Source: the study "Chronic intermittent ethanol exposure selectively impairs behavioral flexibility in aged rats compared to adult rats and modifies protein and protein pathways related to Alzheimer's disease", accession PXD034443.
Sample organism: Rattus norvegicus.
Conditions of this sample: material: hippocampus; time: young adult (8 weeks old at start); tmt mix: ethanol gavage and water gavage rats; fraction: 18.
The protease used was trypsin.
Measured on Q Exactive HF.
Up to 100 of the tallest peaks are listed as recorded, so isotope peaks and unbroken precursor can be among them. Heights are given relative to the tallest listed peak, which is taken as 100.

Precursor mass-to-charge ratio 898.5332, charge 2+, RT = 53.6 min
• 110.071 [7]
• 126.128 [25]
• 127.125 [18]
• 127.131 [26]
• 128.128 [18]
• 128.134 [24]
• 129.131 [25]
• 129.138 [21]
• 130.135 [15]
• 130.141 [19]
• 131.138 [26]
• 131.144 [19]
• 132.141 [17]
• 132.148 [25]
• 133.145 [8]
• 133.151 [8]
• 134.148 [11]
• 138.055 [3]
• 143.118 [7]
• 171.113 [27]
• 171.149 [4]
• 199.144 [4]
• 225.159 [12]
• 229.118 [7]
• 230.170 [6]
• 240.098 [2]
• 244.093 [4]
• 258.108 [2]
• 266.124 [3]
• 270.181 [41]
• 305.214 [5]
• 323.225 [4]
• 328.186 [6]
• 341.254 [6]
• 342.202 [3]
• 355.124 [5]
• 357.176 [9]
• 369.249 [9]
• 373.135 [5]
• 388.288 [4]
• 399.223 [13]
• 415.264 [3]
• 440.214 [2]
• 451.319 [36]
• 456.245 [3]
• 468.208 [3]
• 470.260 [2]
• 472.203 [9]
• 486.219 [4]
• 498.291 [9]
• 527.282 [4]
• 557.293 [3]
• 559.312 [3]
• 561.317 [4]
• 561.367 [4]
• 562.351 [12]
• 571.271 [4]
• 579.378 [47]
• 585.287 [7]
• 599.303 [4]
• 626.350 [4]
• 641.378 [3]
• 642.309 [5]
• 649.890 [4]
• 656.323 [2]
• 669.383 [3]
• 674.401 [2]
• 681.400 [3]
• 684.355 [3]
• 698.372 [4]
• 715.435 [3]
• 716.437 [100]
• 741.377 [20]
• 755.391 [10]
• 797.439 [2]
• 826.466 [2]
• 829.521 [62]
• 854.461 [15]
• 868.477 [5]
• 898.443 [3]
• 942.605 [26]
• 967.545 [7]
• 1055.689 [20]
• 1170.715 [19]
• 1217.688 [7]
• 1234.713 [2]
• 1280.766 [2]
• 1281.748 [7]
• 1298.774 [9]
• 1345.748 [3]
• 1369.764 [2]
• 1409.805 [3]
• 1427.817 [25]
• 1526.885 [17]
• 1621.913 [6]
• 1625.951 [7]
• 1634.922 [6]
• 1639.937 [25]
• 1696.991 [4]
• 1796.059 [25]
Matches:
1. VAVVEQDLIIHQK[+304.2071]: 99%
PTMs: a TMTpro tag on K13 | Calculated monoisotopic mass: 1795.0528 Da | Precursor mass error: -0.5 ppm | Intensity explained: 87% | Cleavages seen: 12 of 12 | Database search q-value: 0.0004 | Stretches of unproven order: none
Annotated peaks: 451.319: y1; 579.378: y2; 716.437: y3; 829.521: y4; 942.605: y5; 1055.689: y6; 1170.715: y7; 1298.774: y8; 649.890: y8++; 1427.817: y9; 1526.885: y10; 1625.951: y11; 1696.991: y12; 171.113: b2; 270.181: b3; 369.249: b4; 498.291: b5; 626.350: b6; 741.377: b7; 854.461: b8; 967.545: b9; 1217.688: b11; 1345.748: b12; 561.367: y2-H2O; 562.351: y2-NH3; 1280.766: y8-H2O; 1281.748: y8-NH3; 641.378: y8-NH3++; 1409.805: y9-H2O; 143.118: a2; 341.254: a4; 826.466: a8; 1796.059: p; 171.149: int. VV-CO; 199.144: int. VV; 229.118: int. VE; 240.098: int. EQ-H2O; 244.093: int. QD; 258.108: int. EQ; 266.124: int. HQ; 328.186: int. VVE; 342.202: int. DLI; 355.124: int. EQD-H2O; 357.176: int. VEQ; 373.135: int. EQD; 399.223: int. AVVE; 456.245: int. VVEQ; 470.260: int. QDLI; 472.203: int. VEQD; 486.219: int. EQDL; 110.071: immonium H; 305.214: intact tag; 126.128: reporter ion; 127.125: reporter ion; 127.131: reporter ion; 128.128: reporter ion; 128.134: reporter ion; 129.131: reporter ion; 129.138: reporter ion; 130.135: reporter ion; 130.141: reporter ion; 131.138: reporter ion; 131.144: reporter ion; 132.141: reporter ion; 132.148: reporter ion; 133.145: reporter ion; 133.151: reporter ion; 134.148: reporter ion